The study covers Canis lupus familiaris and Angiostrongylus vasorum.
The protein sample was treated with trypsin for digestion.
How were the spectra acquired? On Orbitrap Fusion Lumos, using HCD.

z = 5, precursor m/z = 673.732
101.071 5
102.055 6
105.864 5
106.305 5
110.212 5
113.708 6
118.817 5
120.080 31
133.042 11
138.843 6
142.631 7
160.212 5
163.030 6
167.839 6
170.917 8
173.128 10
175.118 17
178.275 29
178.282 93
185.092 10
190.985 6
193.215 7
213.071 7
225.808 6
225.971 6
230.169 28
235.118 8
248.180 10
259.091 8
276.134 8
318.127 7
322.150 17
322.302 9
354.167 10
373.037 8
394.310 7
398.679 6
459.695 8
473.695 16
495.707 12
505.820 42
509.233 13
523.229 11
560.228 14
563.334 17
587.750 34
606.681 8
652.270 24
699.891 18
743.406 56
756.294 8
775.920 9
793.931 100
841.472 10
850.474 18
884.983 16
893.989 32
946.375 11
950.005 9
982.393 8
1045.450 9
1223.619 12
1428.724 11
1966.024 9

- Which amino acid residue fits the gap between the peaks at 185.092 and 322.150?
  The step is 137.058; histidine (H) has residue mass 137.059 and matches it.

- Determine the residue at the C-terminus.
  Arginine, i.e. R.

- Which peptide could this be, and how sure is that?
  {"SPHPHETC[Carbamidomethyl]VEEFQSLTSC[Carbamidomethyl]LDFK[TMT6plex]AFLR": "confident"}

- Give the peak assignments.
  immonium Q (101.071), immonium E (102.055), immonium F (120.080), immonium C(cam) (133.042), y1 (175.118), b2 (185.092), intact tag (230.169), int(PH) (235.118), int(EE) (259.091), int(FQ) (276.134), b3 (322.150), b8²⁺ (473.695), y6²⁺ (505.820), b9²⁺ (523.229), y7²⁺ (563.334), b10²⁺ (587.750), b11²⁺ (652.270), y9²⁺ (699.891), y10²⁺ (743.406), y11²⁺ (793.931), y12-H2O²⁺ (841.472), y12²⁺ (850.474), y13-H2O²⁺ (884.983), y13²⁺ (893.989), b8 (946.375), b9 (1045.450)

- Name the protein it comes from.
  Apolipoprotein M (APOM, A0A8C0MAQ8, Canis lupus), residues 150 to 175; it is shared, with other genes numbering 1.

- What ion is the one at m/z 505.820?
  mz=505.820; ion=y6²⁺; description=the last 6 residues (FKAFLR), charge 2+

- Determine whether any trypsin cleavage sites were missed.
  The sequence shows 1: after K22.